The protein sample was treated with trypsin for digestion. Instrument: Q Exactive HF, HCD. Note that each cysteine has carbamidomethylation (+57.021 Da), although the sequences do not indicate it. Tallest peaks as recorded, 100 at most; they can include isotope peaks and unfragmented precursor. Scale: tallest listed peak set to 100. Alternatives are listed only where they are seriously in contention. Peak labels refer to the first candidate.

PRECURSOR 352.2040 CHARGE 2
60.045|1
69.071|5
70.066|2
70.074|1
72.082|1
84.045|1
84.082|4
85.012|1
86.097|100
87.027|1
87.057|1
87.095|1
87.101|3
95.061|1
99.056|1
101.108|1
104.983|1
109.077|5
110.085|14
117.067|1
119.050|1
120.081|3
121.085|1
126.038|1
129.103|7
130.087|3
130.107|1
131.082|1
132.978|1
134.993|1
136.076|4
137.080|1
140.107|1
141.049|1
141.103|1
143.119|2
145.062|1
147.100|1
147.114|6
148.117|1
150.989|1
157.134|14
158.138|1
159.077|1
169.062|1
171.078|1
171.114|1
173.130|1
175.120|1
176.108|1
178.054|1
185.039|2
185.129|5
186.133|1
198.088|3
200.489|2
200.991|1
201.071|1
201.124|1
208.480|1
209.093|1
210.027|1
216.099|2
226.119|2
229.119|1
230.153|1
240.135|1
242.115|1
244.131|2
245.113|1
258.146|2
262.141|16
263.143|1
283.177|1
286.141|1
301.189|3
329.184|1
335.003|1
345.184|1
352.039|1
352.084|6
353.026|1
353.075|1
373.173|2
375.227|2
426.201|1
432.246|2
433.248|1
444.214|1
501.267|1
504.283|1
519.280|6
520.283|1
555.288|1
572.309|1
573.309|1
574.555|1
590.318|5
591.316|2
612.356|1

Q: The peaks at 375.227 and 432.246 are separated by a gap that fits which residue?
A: With a residue mass of 57.021, glycine (G) matches the gap of 57.019.

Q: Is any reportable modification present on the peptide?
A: No modifications to list.

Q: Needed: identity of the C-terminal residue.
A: K (lysine).

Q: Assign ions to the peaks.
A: 147.114 (y1), 262.141 (y2), 375.227 (y3), 432.246 (y4), 519.280 (y5), 590.318 (y6), 185.129 (b2), 329.184 (b4), 129.103 (y1-H2O), 130.087 (y1-NH3), 244.131 (y2-H2O), 245.113 (y2-NH3), 501.267 (y5-H2O), 572.309 (y6-H2O), 157.134 (a2), 301.189 (a4), 117.067 (SG-CO internal), 131.082 (AS-CO internal), 143.119 (GI-CO internal), 145.062 (SG internal), 159.077 (AS internal), 171.114 (GI internal), 198.088 (ASG-H2O internal), 201.124 (ID-CO internal), 216.099 (ASG internal), 229.119 (ID internal), 240.135 (SGI-H2O internal), 258.146 (SGI internal), 286.141 (GID internal), 373.173 (SGID internal), 60.045 (immonium S), 84.082 (immonium K-NH3), 86.097 (immonium L/I), 101.108 (immonium K), 130.107 (y1-H2O iso1), 148.117 (y1 iso1), 158.138 (a2 iso1), 186.133 (b2 iso1), 263.143 (y2 iso1), 433.248 (y4 iso1), 520.283 (y5 iso1), 573.309 (y6-H2O iso1), 591.316 (y6 iso1)

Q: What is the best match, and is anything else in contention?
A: IASGIDK (confidence 0.99)

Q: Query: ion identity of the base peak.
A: mz=86.097; ion=immonium L/I; description=the immonium ion of leucine or isoleucine

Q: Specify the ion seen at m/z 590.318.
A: The peak at m/z 590.318 comes from y6, that is, the last 6 residues (ASGIDK), charge 1+.

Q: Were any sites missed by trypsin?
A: No missed sites.